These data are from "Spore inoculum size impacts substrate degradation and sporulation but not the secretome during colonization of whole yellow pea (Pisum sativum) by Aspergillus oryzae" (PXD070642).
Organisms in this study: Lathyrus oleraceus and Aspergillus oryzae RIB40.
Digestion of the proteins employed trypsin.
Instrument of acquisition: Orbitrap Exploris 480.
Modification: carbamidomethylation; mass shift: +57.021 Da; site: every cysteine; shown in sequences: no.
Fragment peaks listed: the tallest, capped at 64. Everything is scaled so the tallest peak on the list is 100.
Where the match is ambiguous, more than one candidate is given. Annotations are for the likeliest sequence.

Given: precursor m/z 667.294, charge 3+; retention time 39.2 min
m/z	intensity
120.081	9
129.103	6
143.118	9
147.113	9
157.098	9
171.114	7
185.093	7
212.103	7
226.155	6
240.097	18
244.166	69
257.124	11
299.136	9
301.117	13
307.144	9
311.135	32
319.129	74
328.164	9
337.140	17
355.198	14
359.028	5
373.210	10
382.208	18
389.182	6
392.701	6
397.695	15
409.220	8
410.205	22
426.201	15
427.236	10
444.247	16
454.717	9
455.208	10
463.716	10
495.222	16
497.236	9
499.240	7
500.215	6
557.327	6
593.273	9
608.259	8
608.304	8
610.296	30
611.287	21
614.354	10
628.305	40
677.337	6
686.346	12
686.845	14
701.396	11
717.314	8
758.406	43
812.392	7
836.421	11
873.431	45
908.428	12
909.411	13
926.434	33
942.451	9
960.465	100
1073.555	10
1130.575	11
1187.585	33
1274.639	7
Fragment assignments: y1 = 147.113, y2 = 307.144, y4 = 495.222, y5 = 608.304, y7 = 836.421, b5 = 608.259, y1-H2O = 129.103, y7-NH3 2+ = 410.205, imm(F) = 120.081
Sequences that fit: {"FANQM(ox)PNGCQDLISTCK": "good, 90%"}
Explained intensity: 9%
Backbone bonds with an ion: 6 of 16
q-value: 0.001
Organism: Aspergillus oryzae
Precursor neutral mass: 1998.860 Da
Apparently also in the isolation window: QQAVSNPSGGLSDGSGLAEPK/3 at m/z 666.99, with y2 = 244.166, b2 = 257.124, b3 = 328.164, y3 = 373.210, y4 = 444.247, y5 = 557.327, y6 = 614.354, b6 = 628.305, y8 = 758.406, b8 = 812.392, y9 = 873.431, b10 = 926.434, y10 = 960.465, y11 = 1073.555, y12 = 1130.575, y13 = 1187.585